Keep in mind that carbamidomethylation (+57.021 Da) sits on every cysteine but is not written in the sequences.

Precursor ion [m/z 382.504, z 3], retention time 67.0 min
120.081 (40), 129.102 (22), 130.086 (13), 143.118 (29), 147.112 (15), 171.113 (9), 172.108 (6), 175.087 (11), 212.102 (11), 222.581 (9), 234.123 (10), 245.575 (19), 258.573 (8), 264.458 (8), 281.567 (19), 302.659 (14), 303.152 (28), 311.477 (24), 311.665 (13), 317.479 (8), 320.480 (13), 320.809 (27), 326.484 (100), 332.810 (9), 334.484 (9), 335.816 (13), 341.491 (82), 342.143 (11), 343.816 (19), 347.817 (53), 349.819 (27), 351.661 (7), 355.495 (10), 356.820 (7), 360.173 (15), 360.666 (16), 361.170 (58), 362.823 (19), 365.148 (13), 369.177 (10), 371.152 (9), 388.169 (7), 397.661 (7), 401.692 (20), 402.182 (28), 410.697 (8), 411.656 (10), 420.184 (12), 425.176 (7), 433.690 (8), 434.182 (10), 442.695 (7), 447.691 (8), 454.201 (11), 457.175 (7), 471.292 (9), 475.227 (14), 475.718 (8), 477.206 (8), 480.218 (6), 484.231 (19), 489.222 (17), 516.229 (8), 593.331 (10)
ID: NFM[Oxidation]DLPNIK with a calcium ion in place of two protons (+37.947 Da); the site is not settled 0.40
Measured neutral mass: 1144.490 Da
Ions assigned:
- 120.08: imm F
- 129.10: y1-H2O
- 130.09: y1-NH3
- 147.11: y1
- 234.12: a2
- 360.17: y6-H2O^2
- 360.67: y6-NH3^2
- 361.17: parent-CH4SO^3
- 369.18: y6^2
- 410.70: y7-CH4SO^2
- 433.69: y7-H2O^2
- 434.18: y7-NH3^2
- 442.70: y7^2
- 471.29: y4
- 484.23: y8-CH4SO^2
- 516.23: y8^2

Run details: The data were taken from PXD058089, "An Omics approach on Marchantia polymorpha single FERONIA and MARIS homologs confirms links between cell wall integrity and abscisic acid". The sample originates from Marchantia polymorpha. Conditions of this sample: run type: fraction series; material: thallus with rhizoids; pooled conditions: Tak-1, Tak-2, Mpfer-1, Mpmri-1; extract: strong cation exchange fractionation; fraction: SCX fraction 6. Enzyme used for proteolysis: trypsin. Instrument: Q Exactive Plus; fragmentation: HCD.